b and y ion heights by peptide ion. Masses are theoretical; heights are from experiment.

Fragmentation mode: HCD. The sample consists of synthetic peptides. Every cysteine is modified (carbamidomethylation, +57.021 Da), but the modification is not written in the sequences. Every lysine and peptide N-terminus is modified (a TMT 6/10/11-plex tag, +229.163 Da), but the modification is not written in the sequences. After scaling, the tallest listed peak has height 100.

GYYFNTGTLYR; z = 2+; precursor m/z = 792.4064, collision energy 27
175.119 = 100 (y1); 287.192 = 34 (b1); 338.182 = 12 (y2); 450.255 = 50 (b2); 451.266 = 14 (y3); 609.336 = 10 (y5); 613.318 = 30 (b3); 710.383 = 11 (y6); 760.387 = 51 (b4); 824.426 = 13 (y7);
874.430 = 25 (b5); 971.495 = 17 (y8); 975.477 = 12 (b6); 1032.499 = 8 (b7); 1133.547 = 17 (b8); 1134.558 = 24 (y9); 1246.631 = 14 (b9); 1297.621 = 7 (y10); 1409.694 = 17 (b10)

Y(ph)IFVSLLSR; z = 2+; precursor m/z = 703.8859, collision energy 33
175.119 = 100 (y1); 262.151 = 38 (y2); 375.235 = 34 (y3); 473.200 = 58 (b1); 488.319 = 25 (y4); 575.351 = 68 (y5); 586.284 = 32 (b2); 674.420 = 25 (y6); 733.352 = 50 (b3); 821.488 = 32 (y7);
832.421 = 64 (b4); 919.453 = 33 (b5); 934.572 = 34 (y8); 1032.537 = 24 (b6); 1145.621 = 29 (b7); 1232.653 = 14 (b8)

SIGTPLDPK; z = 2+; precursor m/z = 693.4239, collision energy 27
317.202 = 3 (b1); 376.276 = 1 (y1); 430.286 = 5 (b2); 473.328 = 100 (y2); 487.308 = 2 (b3); 588.355 = 11 (y3); 798.492 = 6 (y5); 913.519 = 37 (b7); 956.561 = 2 (y7)

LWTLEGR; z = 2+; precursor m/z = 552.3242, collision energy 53
175.119 = 65 (y1); 232.140 = 100 (y2); 343.254 = 92 (b1); 361.183 = 8 (y3); 474.267 = 7 (y4); 529.334 = 33 (b2); 575.315 = 5 (y5); 630.381 = 15 (b3); 761.394 = 3 (y6)

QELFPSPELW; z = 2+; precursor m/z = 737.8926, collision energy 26
205.097 = 18 (y1); 318.181 = 18 (y2); 487.271 = 4 (b2); 544.277 = 27 (y4); 600.355 = 24 (b3); 728.361 = 11 (y6); 747.424 = 100 (b4); 931.509 = 63 (b6); 1157.604 = 48 (b8); 1270.688 = 22 (b9)

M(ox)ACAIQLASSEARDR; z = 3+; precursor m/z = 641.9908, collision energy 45
175.119 = 100 (y1); 290.146 = 20 (y2); 323.667 = 3 (y5++); 367.183 = 8 (y6++); 377.206 = 20 (b1); 410.699 = 5 (y7++); 446.218 = 7 (y8++); 448.243 = 17 (b2); 502.760 = 7 (y9++); 517.284 = 20 (y4);
566.789 = 5 (y10++); 608.273 = 42 (b3); 623.331 = 5 (y11++); 658.849 = 7 (y12++); 679.310 = 68 (b4); 733.359 = 7 (y6); 738.865 = 5 (y13++); 774.383 = 10 (y14++); 792.395 = 20 (b5); 820.391 = 12 (y7);
891.428 = 14 (y8); 920.453 = 8 (b6); 1004.512 = 7 (y9); 1132.571 = 3 (y10); 1245.655 = 2 (y11)

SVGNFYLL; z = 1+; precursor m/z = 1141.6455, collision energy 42
245.186 = 1 (y2); 317.202 = 100 (b1); 416.271 = 29 (b2); 473.292 = 38 (b3); 587.335 = 70 (b4); 734.403 = 12 (b5); 897.467 = 2 (b6)

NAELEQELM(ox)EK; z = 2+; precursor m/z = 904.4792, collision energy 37
344.213 = 59 (b1); 376.276 = 54 (y1); 415.250 = 39 (b2); 505.318 = 30 (y2); 544.293 = 100 (b3); 652.354 = 5 (y3); 657.377 = 43 (b4); 765.438 = 5 (y4); 786.419 = 54 (b5); 894.480 = 3 (y5);
914.478 = 34 (b6); 1022.539 = 2 (y6); 1043.521 = 51 (b7); 1151.582 = 2 (y7); 1156.605 = 22 (b8); 1264.666 = 1 (y8); 1303.640 = 1 (b9); 1432.683 = 1 (b10); 1464.745 = 1 (y10)

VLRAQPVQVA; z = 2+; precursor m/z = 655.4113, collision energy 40
189.123 = 9 (y2); 317.182 = 3 (y3); 329.239 = 16 (b1); 399.263 = 35 (b5++); 442.323 = 8 (b2); 447.790 = 45 (b6++); 497.324 = 47 (b7++); 513.303 = 4 (y5); 561.353 = 100 (b8++); 598.424 = 6 (b3);
610.887 = 8 (b9++); 669.461 = 15 (b4); 797.519 = 16 (b5); 894.572 = 2 (b6); 981.584 = 7 (y9); 993.641 = 14 (b7); 1121.699 = 10 (b8)